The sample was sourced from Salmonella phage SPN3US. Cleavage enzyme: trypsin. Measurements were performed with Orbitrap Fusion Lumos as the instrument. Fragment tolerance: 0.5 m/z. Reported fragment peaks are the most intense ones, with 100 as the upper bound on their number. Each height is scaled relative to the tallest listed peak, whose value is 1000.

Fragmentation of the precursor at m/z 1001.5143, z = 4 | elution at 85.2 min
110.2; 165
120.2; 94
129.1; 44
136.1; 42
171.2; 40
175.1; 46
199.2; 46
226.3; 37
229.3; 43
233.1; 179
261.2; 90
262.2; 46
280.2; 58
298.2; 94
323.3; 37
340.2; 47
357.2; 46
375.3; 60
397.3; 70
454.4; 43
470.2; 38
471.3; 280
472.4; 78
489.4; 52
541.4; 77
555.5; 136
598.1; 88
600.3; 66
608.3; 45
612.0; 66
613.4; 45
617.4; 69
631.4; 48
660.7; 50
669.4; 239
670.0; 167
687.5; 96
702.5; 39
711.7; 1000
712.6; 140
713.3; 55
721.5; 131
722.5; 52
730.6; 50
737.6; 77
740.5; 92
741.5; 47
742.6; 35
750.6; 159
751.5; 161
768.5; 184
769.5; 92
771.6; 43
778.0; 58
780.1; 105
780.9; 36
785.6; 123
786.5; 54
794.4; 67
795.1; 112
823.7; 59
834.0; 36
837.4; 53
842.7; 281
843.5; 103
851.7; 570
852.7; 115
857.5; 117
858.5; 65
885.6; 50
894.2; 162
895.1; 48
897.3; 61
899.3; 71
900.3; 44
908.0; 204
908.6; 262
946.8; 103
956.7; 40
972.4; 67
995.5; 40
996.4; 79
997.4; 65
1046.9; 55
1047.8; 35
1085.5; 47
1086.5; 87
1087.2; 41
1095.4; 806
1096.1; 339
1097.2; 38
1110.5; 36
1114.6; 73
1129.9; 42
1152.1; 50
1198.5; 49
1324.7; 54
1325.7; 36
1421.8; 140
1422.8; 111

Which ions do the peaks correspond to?
- y1, 175.1
- y4, 471.3
- y6, 687.5
- y8, 857.5
- y11, 1114.6
- y13, 1324.7
- y14, 1421.8
- y14++, 711.7
- y15++, 780.1
- y18++, 946.8
- y21++, 1095.4
- y22+++, 768.5
- b2, 261.2
- b3, 375.3
- b4, 489.4
- b5, 617.4
- b8, 972.4
- b9++, 555.5
- b14++, 851.7
- b15++, 908.0
- b23+++, 894.2
- a2, 233.1
- b11++ or y6-H2O, 669.4
- imm H, 110.2
- imm F, 120.2
- imm Y, 136.1
- y4 iso1, 472.4
- y8 iso1, 858.5
- y13 iso1, 1325.7
- y14 iso1, 1422.8

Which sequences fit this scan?
LFNNKPEEHLDYSNIPTVVFSHPPIGTVGLSEPQAR (99%)

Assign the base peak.
The peak at m/z 711.7 is y14++: the last 14 residues (PPIGTVGLSEPQAR), charge 2+.